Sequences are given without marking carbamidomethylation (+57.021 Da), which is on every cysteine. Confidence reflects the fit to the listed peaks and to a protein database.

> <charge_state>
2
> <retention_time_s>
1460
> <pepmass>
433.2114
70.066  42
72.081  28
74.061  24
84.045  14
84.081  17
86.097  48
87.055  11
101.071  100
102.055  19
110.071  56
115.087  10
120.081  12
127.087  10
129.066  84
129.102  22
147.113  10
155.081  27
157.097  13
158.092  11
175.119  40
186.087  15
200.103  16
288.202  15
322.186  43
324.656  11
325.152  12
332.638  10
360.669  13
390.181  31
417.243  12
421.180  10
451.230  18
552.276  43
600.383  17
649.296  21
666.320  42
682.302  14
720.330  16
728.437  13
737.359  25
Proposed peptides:
1) GAANTEFR (confidence 0.99)
Modified residues: none
Chemical formula: C36H56N12O13
Monoisotopic mass: 864.4090 Da
Error: -0.8 ppm
Taxon: Amycolatopsis mediterranei
Peak identities:
74.06  immonium T
84.05  immonium E-H2O
87.06  immonium N
101.07  a2
102.06  immonium E
120.08  immonium F
129.07  b2
158.09  y1-NH3
175.12  y1
186.09  internal AN
200.10  b3
322.19  y2
324.66  y5-H2O(2+)
325.15  y5-NH3(2+)
360.67  y6-NH3(2+)
451.23  y3
552.28  y4
649.30  y5-NH3
666.32  y5
720.33  y6-NH3
737.36  y6

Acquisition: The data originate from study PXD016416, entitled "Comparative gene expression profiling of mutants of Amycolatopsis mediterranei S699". Biological source: Amycolatopsis mediterranei S699. Sample details: material: cells. Digestion of the proteins employed trypsin. Measured on Q Exactive.